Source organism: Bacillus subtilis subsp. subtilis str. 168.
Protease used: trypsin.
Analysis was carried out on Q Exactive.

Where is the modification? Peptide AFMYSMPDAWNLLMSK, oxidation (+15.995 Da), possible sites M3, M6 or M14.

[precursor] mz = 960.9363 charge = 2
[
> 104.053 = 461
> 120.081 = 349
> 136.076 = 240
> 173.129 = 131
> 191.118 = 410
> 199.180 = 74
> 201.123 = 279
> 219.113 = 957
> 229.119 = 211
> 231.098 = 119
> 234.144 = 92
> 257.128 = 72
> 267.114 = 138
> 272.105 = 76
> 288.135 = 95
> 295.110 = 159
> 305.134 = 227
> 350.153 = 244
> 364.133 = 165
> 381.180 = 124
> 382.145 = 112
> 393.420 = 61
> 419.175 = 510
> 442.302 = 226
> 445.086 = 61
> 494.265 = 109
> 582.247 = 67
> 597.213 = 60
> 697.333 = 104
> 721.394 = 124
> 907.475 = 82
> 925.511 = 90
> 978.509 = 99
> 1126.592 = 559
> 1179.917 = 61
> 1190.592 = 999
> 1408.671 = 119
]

There is a fit between y3 at 381.180, y6 at 721.394 and y10 at 1190.592 and M14, and none between y3 at 381.180, y6 at 721.394 and y10 at 1190.592 and M6. ion(s): b3 at 350.153, y6 at 721.394 and y10 at 1190.592 | fits: M14 | does not fit: M3. The modified residue is M14: AFMYSMPDAWNLLM(ox)SK.

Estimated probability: 99%
Peak identities: y2 at 234.144; y3 at 381.180; y4 at 494.265; y6 at 721.394; y7 at 907.475; y8 at 978.509; y10 at 1190.592; y12 at 1408.671; b2 at 219.113; b3 at 350.153; y10-CH4SO at 1126.592; b5-H2O at 582.247; a2 at 191.118; MY-CO internal at 267.114; MY internal at 295.110; MYS-H2O internal at 364.133; MYS internal at 382.145; PDAWNL internal at 697.333; imm(M) at 104.053; imm(F) at 120.081; imm(Y) at 136.076